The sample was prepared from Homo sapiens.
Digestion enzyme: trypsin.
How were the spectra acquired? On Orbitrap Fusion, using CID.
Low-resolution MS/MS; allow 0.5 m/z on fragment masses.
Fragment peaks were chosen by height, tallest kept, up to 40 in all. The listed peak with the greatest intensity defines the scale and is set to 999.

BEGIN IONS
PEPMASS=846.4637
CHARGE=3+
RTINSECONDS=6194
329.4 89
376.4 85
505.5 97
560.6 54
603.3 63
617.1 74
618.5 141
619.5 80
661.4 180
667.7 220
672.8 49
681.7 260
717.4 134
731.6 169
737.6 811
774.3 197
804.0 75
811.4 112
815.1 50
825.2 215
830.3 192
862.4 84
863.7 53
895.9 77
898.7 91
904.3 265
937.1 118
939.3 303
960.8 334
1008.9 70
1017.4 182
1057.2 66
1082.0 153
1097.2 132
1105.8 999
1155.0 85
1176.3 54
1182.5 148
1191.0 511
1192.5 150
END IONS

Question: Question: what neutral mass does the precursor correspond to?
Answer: Mass (neutral) 2536.369 Da, computed as (m/z − 1.00728) × 3.

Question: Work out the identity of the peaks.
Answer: 376.4 = y1, 505.5 = y2, 618.5 = y3, 731.6 = y4, 1105.8 = y7, 939.3 = y12^2, 1097.2 = y15^2, 661.4 = b4, 560.6 = b6^2, 617.1 = b7^2, 681.7 = b8^2, 774.3 = b10^2, 904.3 = b12^2, 960.8 = b13^2, 1017.4 = b14^2, 1082.0 = b15^2

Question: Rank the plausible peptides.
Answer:
#1 (tmt)-DNSDK(tmt)TLEANEMLLEK(tmt) (confident, 99%)

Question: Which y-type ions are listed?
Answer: y1, y2, y3, y4, y7, y12 and y15.

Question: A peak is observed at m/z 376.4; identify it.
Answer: m/z 376.4 is assigned as y1, that is, the last residue (K), charge 1+.

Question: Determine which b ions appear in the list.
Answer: b4, b6, b7, b8, b10, b12, b13, b14 and b15.